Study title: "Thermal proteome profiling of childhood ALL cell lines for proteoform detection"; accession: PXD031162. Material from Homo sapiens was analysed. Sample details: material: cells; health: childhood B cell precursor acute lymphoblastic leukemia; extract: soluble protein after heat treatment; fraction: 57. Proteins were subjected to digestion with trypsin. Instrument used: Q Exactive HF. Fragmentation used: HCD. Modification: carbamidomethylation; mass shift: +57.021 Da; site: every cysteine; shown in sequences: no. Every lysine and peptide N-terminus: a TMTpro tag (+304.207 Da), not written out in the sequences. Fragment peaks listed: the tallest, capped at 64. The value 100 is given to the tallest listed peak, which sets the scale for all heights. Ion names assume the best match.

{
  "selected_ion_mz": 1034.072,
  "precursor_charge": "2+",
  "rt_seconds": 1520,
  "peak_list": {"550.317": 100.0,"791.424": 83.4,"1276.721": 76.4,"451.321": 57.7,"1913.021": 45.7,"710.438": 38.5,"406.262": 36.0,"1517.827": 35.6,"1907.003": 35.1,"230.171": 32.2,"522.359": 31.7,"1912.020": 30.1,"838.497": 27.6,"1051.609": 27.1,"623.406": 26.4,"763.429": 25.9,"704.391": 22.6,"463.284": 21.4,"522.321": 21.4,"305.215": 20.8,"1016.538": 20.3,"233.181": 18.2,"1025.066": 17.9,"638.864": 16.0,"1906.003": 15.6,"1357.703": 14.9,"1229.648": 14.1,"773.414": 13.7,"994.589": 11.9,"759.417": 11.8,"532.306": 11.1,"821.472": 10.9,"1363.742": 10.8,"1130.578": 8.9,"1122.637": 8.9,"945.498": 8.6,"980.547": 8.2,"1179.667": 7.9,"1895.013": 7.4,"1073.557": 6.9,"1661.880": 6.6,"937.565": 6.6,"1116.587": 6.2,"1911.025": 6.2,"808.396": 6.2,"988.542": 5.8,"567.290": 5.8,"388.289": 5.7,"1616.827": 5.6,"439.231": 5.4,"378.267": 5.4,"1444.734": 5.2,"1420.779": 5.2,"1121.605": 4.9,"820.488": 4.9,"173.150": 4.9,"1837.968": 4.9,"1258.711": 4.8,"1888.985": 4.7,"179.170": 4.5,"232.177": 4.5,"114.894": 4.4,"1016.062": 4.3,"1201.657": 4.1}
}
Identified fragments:
- y1+, 451.32
- y2+, 522.36
- y3+, 623.41
- y4+, 710.44
- y5+, 838.50
- y6+, 937.57
- y7+, 994.59
- y8+, 1051.61
- y9+, 1122.64
- y10+, 1179.67
- y11+, 1276.72
- y11++, 638.86
- y12+, 1363.74
- y13+, 1420.78
- y14+, 1517.83
- y14++, 759.42
- y16+, 1661.88
- b1+, 406.26
- b2+, 463.28
- b3+, 550.32
- b5+, 704.39
- b6+, 791.42
- b8+, 945.50
- b9+, 1016.54
- b10+, 1073.56
- b11+, 1130.58
- b12+, 1229.65
- b13+, 1357.70
- b14+, 1444.73
- b16+, 1616.83
- y5-H2O+, 820.49
- y5-NH3+, 821.47
- y11-H2O+, 1258.71
- b3-H2O+, 532.31
- b6-H2O+, 773.41
- a1+, 378.27
- a3+, 522.32
- a6+, 763.43
- a9+, 988.54
- a12+, 1201.66
- parent-H2O++, 1025.07
- internal PGAGGV, 439.23
- cleaved tag, 305.22
Proposed sequence: TGSPGSPGAGGVQSTAK
Confidence in the match: high, 99%
Modified residues: only the fixed ones; Calculated monoisotopic mass: 2066.1253 Da; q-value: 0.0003; Protein's organism: Homo sapiens; Measured neutral mass: 2066.129 Da